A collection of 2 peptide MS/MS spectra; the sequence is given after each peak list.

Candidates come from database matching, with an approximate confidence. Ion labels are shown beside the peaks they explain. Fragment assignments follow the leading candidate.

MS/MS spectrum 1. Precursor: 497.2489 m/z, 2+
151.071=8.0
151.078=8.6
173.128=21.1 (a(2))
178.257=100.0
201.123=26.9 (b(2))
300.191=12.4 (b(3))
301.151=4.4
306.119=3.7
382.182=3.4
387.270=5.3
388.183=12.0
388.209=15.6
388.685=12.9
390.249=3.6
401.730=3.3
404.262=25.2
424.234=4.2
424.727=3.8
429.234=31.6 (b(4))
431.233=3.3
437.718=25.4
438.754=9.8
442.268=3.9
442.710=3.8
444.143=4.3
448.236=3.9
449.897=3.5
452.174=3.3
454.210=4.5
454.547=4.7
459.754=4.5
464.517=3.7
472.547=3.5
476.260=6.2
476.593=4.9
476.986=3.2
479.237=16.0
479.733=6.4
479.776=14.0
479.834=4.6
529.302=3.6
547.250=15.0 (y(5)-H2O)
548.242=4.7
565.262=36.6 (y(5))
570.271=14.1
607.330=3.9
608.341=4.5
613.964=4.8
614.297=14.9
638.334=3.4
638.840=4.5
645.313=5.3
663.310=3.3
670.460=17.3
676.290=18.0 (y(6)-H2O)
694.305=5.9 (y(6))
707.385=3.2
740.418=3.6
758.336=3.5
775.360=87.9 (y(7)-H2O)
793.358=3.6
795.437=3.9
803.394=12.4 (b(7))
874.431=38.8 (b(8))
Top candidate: TVVEPYNAT [confident, 99%]
Precursor mass error: +1.8 ppm | Share of listed intensity explained: 40% | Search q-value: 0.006 | Residues the ladder does not order: T1-V2, P5-N7

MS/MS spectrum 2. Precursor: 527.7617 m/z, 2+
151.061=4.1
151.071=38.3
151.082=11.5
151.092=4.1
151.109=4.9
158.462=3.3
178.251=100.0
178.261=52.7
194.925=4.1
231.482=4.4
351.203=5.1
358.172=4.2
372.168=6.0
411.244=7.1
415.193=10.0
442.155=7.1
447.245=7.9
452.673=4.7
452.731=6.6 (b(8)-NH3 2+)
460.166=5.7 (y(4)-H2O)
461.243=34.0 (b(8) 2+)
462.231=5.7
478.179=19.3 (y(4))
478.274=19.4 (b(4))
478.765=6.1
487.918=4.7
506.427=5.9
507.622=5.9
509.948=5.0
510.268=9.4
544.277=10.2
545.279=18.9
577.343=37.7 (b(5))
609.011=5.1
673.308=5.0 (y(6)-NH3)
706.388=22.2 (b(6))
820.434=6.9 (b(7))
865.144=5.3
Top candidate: VHQLVENTD [fairly confident, 95%]
Precursor mass error: -0.2 ppm | Share of listed intensity explained: 30% | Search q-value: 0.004 | Residues the ladder does not order: V1-L4

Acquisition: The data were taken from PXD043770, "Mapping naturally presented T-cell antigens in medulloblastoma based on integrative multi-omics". Sample: Homo sapiens. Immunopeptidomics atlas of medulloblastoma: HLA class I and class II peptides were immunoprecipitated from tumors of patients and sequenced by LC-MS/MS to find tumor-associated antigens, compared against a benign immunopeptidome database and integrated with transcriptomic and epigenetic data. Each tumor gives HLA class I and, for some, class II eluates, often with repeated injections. Sample details: material: brain tumor tissue; clinical group: medulloblastoma; extract: HLA class I immunoprecipitation (W6/32). Proteolytic digestion was not part of the sample preparation. Instrument and fragmentation method: Orbitrap Fusion Lumos, CID.